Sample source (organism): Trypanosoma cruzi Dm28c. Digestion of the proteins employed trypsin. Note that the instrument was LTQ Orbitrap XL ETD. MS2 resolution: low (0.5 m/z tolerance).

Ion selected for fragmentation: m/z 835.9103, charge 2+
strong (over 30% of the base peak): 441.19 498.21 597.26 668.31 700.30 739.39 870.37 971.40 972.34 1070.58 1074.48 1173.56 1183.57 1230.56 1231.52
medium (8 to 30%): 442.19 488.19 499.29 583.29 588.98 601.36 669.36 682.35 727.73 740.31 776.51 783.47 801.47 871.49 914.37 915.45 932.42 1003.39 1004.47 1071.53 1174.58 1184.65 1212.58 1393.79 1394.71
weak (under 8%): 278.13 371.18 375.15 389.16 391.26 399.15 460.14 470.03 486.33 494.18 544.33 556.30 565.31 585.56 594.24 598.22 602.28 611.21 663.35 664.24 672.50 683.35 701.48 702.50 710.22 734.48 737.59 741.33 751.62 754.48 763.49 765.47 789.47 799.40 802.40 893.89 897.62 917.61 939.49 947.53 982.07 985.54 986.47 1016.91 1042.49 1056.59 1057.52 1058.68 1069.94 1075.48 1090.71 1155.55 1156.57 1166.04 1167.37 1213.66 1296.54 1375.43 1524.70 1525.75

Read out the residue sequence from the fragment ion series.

The precursor ion (m/z 835.9103, charge 2+) has a neutral mass of 1669.806 Da.

Start at 19.018 (water plus a proton) and follow the y series from the C-terminus:
y2 278.13: +259.11 = a gap that fits C(+57.02) + V, or K/Q + M (order open)
y3 441.19: +163.06 = Y
y4 498.21: +57.02 = G
y5 597.26: +99.05 = V
y6 668.31: +71.05 = A
y7 739.39: +71.08 = A
y8 870.37: +130.98 = M
y9 971.40: +101.03 = T
y10 1070.58: +99.18 = V
y11 1183.57: +112.99 = L/I
MH+ minus the last y ion: 487.24 = an unread stretch

Reading the b ions from the N-terminus, with a proton (1.007) as the start:
b 389.16: +388.15 = an unread stretch
b 488.19: +99.03 = V
b 601.36: +113.17 = L/I
b 700.30: +98.94 = V
b 801.47: +101.17 = T
b 932.42: +130.95 = M
b 1003.39: +70.97 = A
b 1074.48: +71.09 = A
b 1173.56: +99.08 = V
b 1230.56: +57.00 = G
b 1524.70: +294.14 = a gap that fits F + F, or F + M(+15.99), or M + Y, or M(+15.99) + M(+15.99) (order open)
End of the b ladder to MH+ - H2O: 128.10 = K/Q

Given the precursor mass, the b ion at 1524.70 and the y ion at 278.13 break bonds that are 131.01 apart: M

Putting the steps together: <gap 388.15>VLVTMAAVGYM(K/Q). This is not a full sequence. Read L as L or I.

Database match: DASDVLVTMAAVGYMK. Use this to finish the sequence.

DASD accounts for the 388.15 gap (calc. 388.123).
Its calculated mass is 1669.806 Da, and the precursor gives 1669.806.

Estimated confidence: firm
Annotated peaks:
mz,ion
278.13,y2 +MK
441.19,y3 +Y
498.21,y4 +G
597.26,y5 +V
668.31,y6 +A
739.39,y7 +A
870.37,y8 +M
971.40,y9 +T
486.33,y9++
1070.58,y10 +V
1183.57,y11 +L
389.16,b4
488.19,b5 +V
601.36,b6 +L
700.30,b7 +V
801.47,b8 +T
932.42,b9 +M
1003.39,b10 +A
1074.48,b11 +A
1173.56,b12 +V
1230.56,b13 +G
1524.70,b15 +YM
371.18,b4-H2O
682.35,b7-H2O
783.47,b8-H2O
914.37,b9-H2O
1155.55,b12-H2O
1212.58,b13-H2O
460.14,a5
583.29,b6-H2O or y11-H2O++
442.19,y3 M+1
499.29,y4 M+1
598.22,y5 M+1
602.28,b6 M+1
669.36,y6 M+1
683.35,b7-H2O M+1
701.48,b7 M+1
740.31,y7 M+1
802.40,b8 M+1
871.49,y8 M+1
915.45,b9-H2O M+1
972.34,y9 M+1
1004.47,b10 M+1
1071.53,y10 M+1
1075.48,b11 M+1
1156.57,b12-H2O M+1
1174.58,b12 M+1
1184.65,y11 M+1
1213.66,b13-H2O M+1
1231.52,b13 M+1
1525.75,b15 M+1